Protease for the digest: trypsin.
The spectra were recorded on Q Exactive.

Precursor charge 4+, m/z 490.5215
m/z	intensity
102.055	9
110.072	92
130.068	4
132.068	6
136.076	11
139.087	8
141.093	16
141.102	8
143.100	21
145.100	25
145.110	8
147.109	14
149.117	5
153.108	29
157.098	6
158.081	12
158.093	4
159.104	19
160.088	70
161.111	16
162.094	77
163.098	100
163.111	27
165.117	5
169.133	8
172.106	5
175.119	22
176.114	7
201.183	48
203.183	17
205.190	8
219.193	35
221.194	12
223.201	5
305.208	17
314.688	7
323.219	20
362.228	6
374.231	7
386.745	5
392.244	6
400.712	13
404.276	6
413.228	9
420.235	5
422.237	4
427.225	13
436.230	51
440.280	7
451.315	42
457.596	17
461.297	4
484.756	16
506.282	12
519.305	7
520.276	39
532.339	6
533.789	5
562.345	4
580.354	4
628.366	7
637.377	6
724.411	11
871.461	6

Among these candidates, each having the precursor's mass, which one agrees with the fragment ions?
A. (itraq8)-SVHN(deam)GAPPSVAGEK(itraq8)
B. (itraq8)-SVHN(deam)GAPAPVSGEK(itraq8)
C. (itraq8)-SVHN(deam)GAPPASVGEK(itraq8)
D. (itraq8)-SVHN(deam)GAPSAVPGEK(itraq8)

B - (itraq8)-SVHN(deam)GAPAPVSGEK(itraq8). Compare the matched b and y ions: 10 for A, 12 for B, 10 for C and 10 for D.

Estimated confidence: almost certain
Ion assignments:
  451.32 y1
  580.35 y2
  637.38 y3
  724.41 y4
  392.24 b1
  628.37 b3
  314.69 b3++
  400.71 b5++
  871.46 b6
  436.23 b6++
  484.76 b7++
  520.28 b8++
  562.35 y2-H2O
  427.23 b6-H2O++
  102.06 imm E
  110.07 imm H